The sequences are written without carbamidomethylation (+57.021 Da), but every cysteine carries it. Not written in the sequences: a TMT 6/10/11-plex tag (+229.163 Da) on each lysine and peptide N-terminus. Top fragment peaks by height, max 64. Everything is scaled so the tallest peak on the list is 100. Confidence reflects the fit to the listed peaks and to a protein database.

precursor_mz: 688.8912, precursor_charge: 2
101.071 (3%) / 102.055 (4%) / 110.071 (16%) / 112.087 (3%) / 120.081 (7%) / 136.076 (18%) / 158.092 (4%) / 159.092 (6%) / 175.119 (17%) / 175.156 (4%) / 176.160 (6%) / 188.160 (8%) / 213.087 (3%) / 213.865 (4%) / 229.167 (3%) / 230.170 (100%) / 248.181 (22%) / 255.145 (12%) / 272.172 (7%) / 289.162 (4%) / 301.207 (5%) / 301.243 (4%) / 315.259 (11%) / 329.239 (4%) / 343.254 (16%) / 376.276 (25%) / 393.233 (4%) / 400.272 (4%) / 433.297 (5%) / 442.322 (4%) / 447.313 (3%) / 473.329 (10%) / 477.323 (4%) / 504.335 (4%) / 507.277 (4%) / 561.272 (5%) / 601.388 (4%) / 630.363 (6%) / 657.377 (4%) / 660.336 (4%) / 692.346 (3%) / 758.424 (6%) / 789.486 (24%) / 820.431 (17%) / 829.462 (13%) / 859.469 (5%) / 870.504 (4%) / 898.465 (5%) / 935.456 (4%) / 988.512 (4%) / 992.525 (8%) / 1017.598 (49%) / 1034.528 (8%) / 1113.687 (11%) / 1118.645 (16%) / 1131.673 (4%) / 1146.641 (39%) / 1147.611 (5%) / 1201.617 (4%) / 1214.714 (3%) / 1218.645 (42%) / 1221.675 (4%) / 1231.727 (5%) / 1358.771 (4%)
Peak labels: whole tag (230.170), immonium Y (136.076), y1 (175.119), y8 (820.431), b1 (343.254), b7 (829.462), y2-NH3 (255.145), a1 (315.259), b8 (992.525), y10 (1034.528), y2 (272.172), b6 (758.424), y9 (935.456), b2 (442.322), y1-NH3 (158.092), immonium R-NH3 (112.087)
Best match: LVDSGGAYLPR
Certainty: firm
PTMs: only the fixed ones
Calculated mass: 1375.7663 Da
Precursor mass error: +1.2 ppm
Share of listed intensity explained: 37%
Peptide ends: one end was not made by the enzyme

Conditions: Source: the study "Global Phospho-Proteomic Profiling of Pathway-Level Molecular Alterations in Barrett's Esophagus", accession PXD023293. The material is from Homo sapiens. The sample: material: esophageal biopsy; multiplexed: Barrett's esophagus, paired adjacent normal and non-Barrett's control biopsies. Enzyme: trypsin. Run on Q Exactive HF-X. Peaks come from MaxQuant's processed lists, in which most multiply charged fragments are given as 1+.